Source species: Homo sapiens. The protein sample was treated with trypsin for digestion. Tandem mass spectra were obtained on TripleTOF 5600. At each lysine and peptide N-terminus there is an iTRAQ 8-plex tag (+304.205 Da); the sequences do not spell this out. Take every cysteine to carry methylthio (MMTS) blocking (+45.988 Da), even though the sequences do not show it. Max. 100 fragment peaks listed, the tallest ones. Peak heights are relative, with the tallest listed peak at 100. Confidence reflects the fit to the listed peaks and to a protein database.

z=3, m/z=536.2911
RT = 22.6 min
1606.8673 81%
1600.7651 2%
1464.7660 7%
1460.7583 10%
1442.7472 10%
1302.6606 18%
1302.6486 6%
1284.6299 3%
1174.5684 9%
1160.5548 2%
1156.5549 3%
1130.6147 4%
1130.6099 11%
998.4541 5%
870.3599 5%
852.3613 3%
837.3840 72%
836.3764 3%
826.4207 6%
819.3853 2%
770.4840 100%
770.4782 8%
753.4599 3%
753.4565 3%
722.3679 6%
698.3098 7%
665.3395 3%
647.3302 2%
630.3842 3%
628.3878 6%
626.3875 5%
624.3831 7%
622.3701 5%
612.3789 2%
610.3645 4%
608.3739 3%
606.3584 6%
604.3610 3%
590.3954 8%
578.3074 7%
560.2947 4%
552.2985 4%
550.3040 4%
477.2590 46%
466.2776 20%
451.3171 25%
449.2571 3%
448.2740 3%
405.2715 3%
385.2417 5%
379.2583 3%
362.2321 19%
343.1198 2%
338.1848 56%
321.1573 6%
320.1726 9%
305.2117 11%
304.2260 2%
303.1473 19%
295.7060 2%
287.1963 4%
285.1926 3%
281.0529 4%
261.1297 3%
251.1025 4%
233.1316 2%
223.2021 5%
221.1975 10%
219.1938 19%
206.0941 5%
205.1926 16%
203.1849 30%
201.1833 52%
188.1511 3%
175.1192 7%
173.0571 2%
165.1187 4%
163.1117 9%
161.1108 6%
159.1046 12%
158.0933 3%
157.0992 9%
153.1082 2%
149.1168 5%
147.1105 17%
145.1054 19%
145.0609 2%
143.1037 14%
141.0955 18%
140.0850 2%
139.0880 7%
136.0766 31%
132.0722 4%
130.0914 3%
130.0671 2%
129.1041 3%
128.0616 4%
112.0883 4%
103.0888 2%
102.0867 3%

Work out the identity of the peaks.
immonium R-NH3 112.09
immonium Y 136.08
tag ion 305.21
b_1 362.23
y_1 451.32
b_2 477.26
a_3 550.30
b_3-H2O 560.29
b_3 578.31
y_2-NH3 590.40
b_4-H2O 647.33
b_4 665.34
b_5 722.37
y_3-NH3 753.46
y_3 770.48
b_6-H2O 819.39
b_6 837.38
y_7 1130.61
b_8 1156.55
precursor 1606.87

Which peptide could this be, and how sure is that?
GDTSGDYRK
Est. probability: 0.99

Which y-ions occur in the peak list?
y1, y3 and y7.

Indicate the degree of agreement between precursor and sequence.
Theoretical m/z = 536.2930, thus error = -3.6 ppm.

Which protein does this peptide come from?
Annexin A11 (ANXA11, P50995), residues 487 to 495; it is shared, with other genes numbering 1.

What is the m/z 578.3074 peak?
Peak at m/z 578.3074, assigned b_3: the first 3 residues (GDT), charge 1+.